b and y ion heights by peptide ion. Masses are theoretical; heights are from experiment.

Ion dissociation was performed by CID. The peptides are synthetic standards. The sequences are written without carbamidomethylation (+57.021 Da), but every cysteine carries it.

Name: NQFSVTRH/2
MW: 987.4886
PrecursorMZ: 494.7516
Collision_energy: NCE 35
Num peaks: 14
156.077 24 y_1
243.109 46 b_2
312.178 10 y_2
373.701 9 y_6^2+
390.177 29 b_3
413.226 26 y_3
417.217 5 b_7^2+
437.730 9 y_7^2+
477.209 63 b_4
512.294 22 y_4
599.326 73 y_5
677.325 1 b_6
746.394 100 y_6
833.426 46 b_7

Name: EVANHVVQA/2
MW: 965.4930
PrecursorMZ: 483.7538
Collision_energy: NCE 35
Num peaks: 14
218.114 28 y_2
229.118 7 b_2
300.155 2 b_3
317.182 5 y_3
325.666 3 b_6^2+
369.698 4 y_7^2+
375.201 3 b_7^2+
416.250 5 y_4
439.230 100 b_8^2+
650.326 7 b_6
667.352 2 y_6
738.389 12 y_7
749.394 43 b_7
877.453 1 b_8

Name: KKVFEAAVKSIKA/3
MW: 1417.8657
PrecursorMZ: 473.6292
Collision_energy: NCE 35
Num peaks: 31
218.150 3 y_2
257.197 2 b_2
273.684 2 y_5^2+
316.692 1 b_5^2+
323.218 3 y_6^2+
331.234 3 y_3
352.211 3 b_6^2+
356.266 2 b_3
358.737 5 y_7^2+
387.729 6 b_7^2+
394.255 21 y_8^2+
418.266 9 y_4
437.263 2 b_8^2+
458.777 7 y_9^2+
501.311 3 b_9^2+
503.334 1 b_4
532.311 10 y_10^2+
544.827 2 b_10^2+
546.361 11 y_5
581.845 39 y_11^2+
601.369 25 b_11^2+
632.377 12 b_5
645.893 100 y_12^2+
665.416 11 b_12^2+
703.414 3 b_6
716.466 3 y_7
774.451 4 b_7
787.504 4 y_8
873.519 4 b_8
916.546 1 y_9
1063.615 1 y_10